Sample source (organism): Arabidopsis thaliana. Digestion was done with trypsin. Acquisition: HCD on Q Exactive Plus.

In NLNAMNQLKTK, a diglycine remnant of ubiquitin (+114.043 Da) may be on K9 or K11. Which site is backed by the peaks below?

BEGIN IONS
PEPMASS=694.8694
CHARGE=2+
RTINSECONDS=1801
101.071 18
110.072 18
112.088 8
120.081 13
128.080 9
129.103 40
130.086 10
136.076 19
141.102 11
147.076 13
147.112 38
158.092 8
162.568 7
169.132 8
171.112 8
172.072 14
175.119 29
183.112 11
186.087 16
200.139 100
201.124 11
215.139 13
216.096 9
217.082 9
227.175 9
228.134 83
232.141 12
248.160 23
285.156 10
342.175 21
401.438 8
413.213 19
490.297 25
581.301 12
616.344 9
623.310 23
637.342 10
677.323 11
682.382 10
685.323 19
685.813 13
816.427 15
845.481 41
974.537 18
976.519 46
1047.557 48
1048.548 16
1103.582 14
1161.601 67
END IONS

When tested against y1 at 147.112 and y2 at 248.160, the placement at K9 holds and the placement at K11 does not. The modified site is K9, giving NLNAMNQLK(gg)TK.

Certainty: confident, 99%
Assigned peaks:
147.11  y1
248.16  y2
490.30  y3
845.48  y6
976.52  y7
1047.56  y8
1161.60  y9
581.30  y9^2+
228.13  b2
342.18  b3
413.21  b4
129.10  y1-H2O
130.09  y1-NH3
200.14  a2
158.09  int. NA-CO
186.09  int. NA
101.07  Q immonium